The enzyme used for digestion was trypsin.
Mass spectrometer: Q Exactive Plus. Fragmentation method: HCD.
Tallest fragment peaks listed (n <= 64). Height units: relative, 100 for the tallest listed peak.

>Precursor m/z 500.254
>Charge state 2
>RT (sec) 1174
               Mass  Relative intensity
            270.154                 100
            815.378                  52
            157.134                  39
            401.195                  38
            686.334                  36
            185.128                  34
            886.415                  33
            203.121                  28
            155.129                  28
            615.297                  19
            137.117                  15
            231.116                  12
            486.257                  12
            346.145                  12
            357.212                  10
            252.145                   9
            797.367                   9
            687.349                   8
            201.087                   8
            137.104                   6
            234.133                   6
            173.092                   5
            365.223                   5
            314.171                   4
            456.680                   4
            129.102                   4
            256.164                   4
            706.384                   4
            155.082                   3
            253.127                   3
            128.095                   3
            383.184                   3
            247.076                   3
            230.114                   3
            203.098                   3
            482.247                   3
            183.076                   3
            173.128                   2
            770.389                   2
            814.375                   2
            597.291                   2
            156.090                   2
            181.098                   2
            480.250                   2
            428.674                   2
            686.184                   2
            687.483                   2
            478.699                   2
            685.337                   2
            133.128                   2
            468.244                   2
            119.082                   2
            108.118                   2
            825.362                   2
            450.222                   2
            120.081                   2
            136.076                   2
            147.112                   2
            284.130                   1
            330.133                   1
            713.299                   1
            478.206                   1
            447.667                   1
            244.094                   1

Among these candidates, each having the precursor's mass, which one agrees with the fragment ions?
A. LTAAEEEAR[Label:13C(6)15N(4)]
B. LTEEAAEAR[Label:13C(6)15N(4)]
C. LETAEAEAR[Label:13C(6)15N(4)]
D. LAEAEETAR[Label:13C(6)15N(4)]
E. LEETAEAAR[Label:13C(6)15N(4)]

Answer: D, LAEAEETAR[Label:13C(6)15N(4)].

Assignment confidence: 99%
Fragment annotation: [(256.164, "y2 +AR[Label:13C(6)15N(4)]"), (357.212, "y3 +T"), (486.257, "y4 +E"), (615.297, "y5 +E"), (686.334, "y6 +A"), (886.415, "y8 +AE"), (185.128, "b2 +LA"), (314.171, "b3 +E"), (815.378, "b8"), (468.244, "y4-H2O"), (597.291, "y5-H2O"), (797.367, "b8-H2O"), (157.134, "a2"), (155.082, "internal-TA-H2O"), (173.092, "internal-TA"), (183.076, "internal-AE-H2O"), (201.087, "internal-AE")]